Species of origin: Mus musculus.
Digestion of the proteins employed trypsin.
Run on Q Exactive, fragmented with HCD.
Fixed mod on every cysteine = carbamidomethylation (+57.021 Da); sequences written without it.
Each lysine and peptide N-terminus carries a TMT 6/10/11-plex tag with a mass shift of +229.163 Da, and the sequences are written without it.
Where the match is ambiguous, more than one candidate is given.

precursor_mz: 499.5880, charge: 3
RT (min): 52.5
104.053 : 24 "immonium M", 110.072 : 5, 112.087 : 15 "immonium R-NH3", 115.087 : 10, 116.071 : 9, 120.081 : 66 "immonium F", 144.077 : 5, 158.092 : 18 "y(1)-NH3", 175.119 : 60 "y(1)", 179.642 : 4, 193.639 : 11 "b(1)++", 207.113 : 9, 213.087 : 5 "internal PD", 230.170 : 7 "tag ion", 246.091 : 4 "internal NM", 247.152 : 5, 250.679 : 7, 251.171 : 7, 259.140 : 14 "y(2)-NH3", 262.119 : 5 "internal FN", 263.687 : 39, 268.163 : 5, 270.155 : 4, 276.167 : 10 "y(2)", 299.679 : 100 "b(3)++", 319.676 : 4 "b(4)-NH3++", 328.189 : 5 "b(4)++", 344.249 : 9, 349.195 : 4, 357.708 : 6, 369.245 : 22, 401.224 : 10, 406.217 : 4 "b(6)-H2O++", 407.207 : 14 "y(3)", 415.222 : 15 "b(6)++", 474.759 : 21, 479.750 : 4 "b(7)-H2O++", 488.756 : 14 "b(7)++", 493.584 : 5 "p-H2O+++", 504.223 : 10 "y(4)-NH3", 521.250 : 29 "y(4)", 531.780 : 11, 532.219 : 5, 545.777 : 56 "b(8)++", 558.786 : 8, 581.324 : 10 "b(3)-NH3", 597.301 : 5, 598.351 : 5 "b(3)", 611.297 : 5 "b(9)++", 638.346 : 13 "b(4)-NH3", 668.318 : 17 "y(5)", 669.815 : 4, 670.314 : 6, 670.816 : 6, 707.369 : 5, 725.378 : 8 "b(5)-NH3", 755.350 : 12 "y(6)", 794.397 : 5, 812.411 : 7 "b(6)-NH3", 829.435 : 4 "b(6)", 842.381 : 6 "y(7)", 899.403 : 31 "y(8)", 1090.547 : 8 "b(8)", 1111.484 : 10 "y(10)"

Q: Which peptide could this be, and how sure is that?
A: RPDGSSFNMTR (prob. 99%)

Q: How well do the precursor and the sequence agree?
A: That is an error of +1.1 ppm, since the calculated m/z is 499.5874.

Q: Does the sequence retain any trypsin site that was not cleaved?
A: None.

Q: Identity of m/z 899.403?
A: The m/z 899.403 peak is y(8), meaning the last 8 residues (GSSFNMTR), charge 1+.

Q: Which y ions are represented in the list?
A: y1, y2, y3, y4, y5, y6, y7, y8 and y10.